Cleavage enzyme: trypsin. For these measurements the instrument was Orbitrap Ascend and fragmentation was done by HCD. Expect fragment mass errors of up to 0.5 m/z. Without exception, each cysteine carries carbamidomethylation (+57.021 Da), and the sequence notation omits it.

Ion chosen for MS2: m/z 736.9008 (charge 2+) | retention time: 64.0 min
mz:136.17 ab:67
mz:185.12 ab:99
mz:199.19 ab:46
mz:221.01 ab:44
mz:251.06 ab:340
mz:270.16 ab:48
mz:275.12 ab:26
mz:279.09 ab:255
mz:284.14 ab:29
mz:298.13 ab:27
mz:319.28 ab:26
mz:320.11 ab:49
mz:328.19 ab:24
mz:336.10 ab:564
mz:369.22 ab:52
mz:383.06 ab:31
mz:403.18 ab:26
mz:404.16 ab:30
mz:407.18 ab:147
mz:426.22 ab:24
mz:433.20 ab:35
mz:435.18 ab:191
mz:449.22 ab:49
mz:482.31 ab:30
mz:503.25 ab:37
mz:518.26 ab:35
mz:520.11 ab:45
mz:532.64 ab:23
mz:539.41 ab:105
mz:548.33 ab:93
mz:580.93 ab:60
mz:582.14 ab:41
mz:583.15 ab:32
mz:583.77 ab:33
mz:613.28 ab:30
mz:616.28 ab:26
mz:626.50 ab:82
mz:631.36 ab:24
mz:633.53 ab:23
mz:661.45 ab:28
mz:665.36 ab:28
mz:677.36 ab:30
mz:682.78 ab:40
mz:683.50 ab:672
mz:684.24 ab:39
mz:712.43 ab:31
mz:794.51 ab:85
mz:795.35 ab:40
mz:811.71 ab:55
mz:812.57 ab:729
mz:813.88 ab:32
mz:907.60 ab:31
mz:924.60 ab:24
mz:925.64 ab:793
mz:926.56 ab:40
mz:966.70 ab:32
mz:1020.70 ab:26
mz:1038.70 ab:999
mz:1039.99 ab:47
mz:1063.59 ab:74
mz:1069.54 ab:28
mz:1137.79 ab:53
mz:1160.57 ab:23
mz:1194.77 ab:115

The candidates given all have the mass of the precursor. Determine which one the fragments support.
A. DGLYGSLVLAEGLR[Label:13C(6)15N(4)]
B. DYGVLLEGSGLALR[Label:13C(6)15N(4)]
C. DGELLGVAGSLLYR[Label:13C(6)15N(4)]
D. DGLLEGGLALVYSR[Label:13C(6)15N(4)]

Best fit: B

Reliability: 99%
Peak labels: imm(Y) (136.17); y1 (185.12); a2 (251.06); b2 (279.09); y2 (298.13); b3 (336.10); y3 (369.22); a4 or y8^2 (407.18); b4 (435.18); y4 (482.31); y5 (539.41); b5 (548.33); y6 (626.50); a6 (633.53); b6 (661.45); y7-H2O (665.36); y7 (683.50); y8-H2O (794.51); y8-H2O M+1 (795.35); y8 (812.57); y9-H2O (907.60); y9 (925.64); y9 M+1 (926.56); y10-H2O (1020.70); y10 (1038.70); y11 (1137.79); y12 (1194.77)